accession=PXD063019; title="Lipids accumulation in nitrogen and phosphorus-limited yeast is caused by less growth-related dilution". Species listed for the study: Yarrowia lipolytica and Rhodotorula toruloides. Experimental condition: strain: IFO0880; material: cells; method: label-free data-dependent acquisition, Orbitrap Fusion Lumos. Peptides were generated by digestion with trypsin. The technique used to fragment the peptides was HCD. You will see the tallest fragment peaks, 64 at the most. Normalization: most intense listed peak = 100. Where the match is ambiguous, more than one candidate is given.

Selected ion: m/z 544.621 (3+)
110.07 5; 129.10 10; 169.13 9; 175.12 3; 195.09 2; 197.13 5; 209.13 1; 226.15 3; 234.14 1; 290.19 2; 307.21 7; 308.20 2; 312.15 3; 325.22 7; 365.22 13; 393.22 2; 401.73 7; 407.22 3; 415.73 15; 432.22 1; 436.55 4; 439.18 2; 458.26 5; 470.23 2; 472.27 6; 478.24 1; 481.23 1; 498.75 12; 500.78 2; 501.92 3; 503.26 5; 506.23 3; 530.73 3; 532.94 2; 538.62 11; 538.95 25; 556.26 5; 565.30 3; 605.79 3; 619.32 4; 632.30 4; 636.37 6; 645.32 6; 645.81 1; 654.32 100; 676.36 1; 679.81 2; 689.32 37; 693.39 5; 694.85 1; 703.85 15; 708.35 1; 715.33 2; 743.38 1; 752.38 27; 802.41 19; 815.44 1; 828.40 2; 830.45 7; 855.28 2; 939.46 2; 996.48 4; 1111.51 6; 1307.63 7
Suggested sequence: KPVPVDGHLGEAQER
Est. probability: 0.99
Mods: none; Theoretical neutral mass: 1630.8427 Da; Matched intensity: 87%; Bond coverage: 13 of 14; Precursor neutral mass: 1630.841 Da; Stretches of unproven order: Q13-E14
Fragment assignments:
  110.07 Imm-H
  169.13 int. PV-CO
  175.12 y1
  195.09 int. GH
  197.13 int. PV
  209.13 b2-NH3
  226.15 b2
  307.21 b3-H2O
  308.20 b3-NH3
  312.15 int. PVD
  325.22 b3
  407.22 b8-NH3++
  415.73 b8++
  432.22 y3
  436.55 y12+++
  470.23 y8++
  472.27 b9++
  498.75 y9++
  500.78 b10++
  501.92 y14+++
  503.26 y4
  506.23 int. PVDGH
  538.62 precursor-H2O+++
  538.95 precursor-NH3+++
  556.26 y10++
  565.30 b11++
  605.79 y11++
  619.32 int. PVDGHL
  632.30 y5
  636.37 b6
  645.32 y12-H2O++
  645.81 y12-NH3++
  654.32 y12++
  676.36 b7-NH3
  689.32 y6
  693.39 b7
  694.85 y13-H2O++
  703.85 y13++
  743.38 y14-H2O++
  752.38 y14++
  802.41 y7
  830.45 b8
  939.46 y8
  996.48 y9
  1111.51 y10
  1307.63 y12